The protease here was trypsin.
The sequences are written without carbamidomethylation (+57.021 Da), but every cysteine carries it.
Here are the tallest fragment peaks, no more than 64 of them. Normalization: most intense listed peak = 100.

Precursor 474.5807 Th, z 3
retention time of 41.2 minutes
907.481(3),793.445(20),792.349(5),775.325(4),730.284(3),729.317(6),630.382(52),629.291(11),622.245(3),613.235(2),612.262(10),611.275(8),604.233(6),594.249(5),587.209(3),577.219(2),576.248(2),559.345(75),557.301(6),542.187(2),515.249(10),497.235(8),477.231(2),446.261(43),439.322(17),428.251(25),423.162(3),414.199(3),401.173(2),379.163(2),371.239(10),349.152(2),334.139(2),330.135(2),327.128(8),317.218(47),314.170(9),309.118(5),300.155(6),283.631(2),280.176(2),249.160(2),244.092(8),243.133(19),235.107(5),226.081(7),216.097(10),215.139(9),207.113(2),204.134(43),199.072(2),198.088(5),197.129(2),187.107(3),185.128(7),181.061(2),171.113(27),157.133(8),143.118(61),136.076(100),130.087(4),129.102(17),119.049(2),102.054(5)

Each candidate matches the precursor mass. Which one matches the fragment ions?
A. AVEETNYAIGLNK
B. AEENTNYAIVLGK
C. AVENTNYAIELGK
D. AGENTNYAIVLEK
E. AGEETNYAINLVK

Option C.

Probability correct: 0.99
What each peak is:
102.054,imm(E)
129.102,y1-H2O
130.087,y1-NH3
136.076,imm(Y)
143.118,a2
157.133,AI-CO internal
171.113,b2
185.128,AI internal
187.107,y2-NH3
198.088,NT-H2O internal
204.134,y2
207.113,YA-CO internal
215.139,IE-CO internal
216.097,NT internal
226.081,EN-H2O internal
235.107,YA internal
243.133,IE internal
244.092,EN internal
280.176,y5++
300.155,b3
314.170,AIE internal
317.218,y3
349.152,NYA internal
379.163,TNY internal
414.199,b4
428.251,y4-H2O
446.261,y4
477.231,YAIE internal
497.235,b5-H2O
515.249,b5
559.345,y5
611.275,b6-H2O
612.262,b6-NH3
629.291,b6
630.382,y6
775.325,b7-NH3
792.349,b7
793.445,y7
907.481,y8